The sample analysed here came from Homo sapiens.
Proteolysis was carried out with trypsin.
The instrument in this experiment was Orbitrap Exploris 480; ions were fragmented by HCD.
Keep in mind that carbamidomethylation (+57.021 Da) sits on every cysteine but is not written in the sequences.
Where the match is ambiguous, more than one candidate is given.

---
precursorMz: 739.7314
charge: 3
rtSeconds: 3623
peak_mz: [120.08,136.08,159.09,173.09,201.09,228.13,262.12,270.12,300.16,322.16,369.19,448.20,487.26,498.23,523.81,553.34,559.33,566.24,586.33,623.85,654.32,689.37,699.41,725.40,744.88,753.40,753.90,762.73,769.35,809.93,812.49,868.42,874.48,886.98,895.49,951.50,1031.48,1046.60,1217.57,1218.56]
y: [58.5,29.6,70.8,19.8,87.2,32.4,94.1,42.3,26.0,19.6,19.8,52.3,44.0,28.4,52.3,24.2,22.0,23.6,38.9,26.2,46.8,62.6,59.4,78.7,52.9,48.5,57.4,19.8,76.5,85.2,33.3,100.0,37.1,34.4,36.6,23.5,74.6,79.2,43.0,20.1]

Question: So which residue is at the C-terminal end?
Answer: Arginine, i.e. R.

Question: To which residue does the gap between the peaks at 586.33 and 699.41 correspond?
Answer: Taking the difference yields 113.08, in agreement with leucine or isoleucine (L/I), residue mass 113.08.

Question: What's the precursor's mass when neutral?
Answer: Take the m/z, subtract 1.00728, multiply what remains by 3, and you get 2216.172 Da.

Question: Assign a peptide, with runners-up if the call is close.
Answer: AEVQK[Carbamyl]LQMEAPHIIVGTPGR (probable)

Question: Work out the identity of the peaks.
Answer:
487.26 → y5+
586.33 → y6+ +V
699.41 → y7+ +I
812.49 → y8+ +I
1046.60 → y10+ +PH
523.81 → y10++
559.33 → y11++ +A
623.85 → y12++ +E
689.37 → y13++ +M
753.40 → y14++ +Q
809.93 → y15++ +L
895.49 → y16++ +K[Carbamyl]
201.09 → b2+ +AE
300.16 → b3+ +V
744.88 → y14-NH3++
886.98 → y16-NH3++
173.09 → a2+
228.13 → VQ internal

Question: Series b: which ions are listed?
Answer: b2 and b3.

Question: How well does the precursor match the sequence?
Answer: That is an error of -0.5 ppm, since the calculated m/z is 739.7318.